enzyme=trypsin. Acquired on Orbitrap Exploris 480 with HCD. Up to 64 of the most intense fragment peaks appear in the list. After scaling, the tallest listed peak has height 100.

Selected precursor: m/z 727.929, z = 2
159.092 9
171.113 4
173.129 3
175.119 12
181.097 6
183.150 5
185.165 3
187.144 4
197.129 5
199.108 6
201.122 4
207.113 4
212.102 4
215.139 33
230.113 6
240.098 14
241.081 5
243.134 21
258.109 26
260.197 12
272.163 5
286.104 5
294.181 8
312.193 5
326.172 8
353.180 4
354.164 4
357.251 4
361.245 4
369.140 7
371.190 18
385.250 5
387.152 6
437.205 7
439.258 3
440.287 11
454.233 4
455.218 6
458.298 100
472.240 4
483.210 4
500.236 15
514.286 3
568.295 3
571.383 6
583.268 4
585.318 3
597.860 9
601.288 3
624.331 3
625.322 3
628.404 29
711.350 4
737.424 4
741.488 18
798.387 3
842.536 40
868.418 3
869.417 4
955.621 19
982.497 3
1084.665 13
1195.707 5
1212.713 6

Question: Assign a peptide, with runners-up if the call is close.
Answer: LEQEITLGIPTLK 99%

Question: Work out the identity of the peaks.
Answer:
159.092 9 unassigned
171.113 4 internal LG
173.129 3 unassigned
175.119 12 unassigned
181.097 6 internal PT-H2O
183.150 5 unassigned
185.165 3 unassigned
187.144 4 unassigned
197.129 5 unassigned
199.108 6 internal PT
201.122 4 unassigned
207.113 4 unassigned
212.102 4 unassigned
215.139 33 a2
230.113 6 internal EQ-CO
240.098 14 internal EQ-H2O
241.081 5 unassigned
243.134 21 b2
258.109 26 internal EQ
260.197 12 y2
272.163 5 internal TLG
286.104 5 unassigned
294.181 8 internal IPT-H2O
312.193 5 internal IPT
326.172 8 unassigned
353.180 4 b3-H2O
354.164 4 b3-NH3
357.251 4 unassigned
361.245 4 y3
369.140 7 internal EQE-H2O
371.190 18 b3
385.250 5 unassigned
387.152 6 internal EQE
437.205 7 unassigned
439.258 3 unassigned
440.287 11 y4-H2O
454.233 4 unassigned
455.218 6 unassigned
458.298 100 y4
472.240 4 a4
483.210 4 b4-NH3
500.236 15 b4
514.286 3 unassigned
568.295 3 unassigned
571.383 6 y5
583.268 4 unassigned
585.318 3 unassigned
597.860 9 y11-H2O 2+
601.288 3 unassigned
624.331 3 unassigned
625.322 3 unassigned
628.404 29 y6
711.350 4 unassigned
737.424 4 unassigned
741.488 18 y7
798.387 3 unassigned
842.536 40 y8
868.418 3 unassigned
869.417 4 unassigned
955.621 19 y9
982.497 3 unassigned
1084.665 13 y10
1195.707 5 unassigned
1212.713 6 y11

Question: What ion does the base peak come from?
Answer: m/z 458.298 is assigned as y4, that is, the last 4 residues (PTLK), charge 1+.

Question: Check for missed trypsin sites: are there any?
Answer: Missed cleavages: none.

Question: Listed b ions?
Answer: b2, b3 and b4.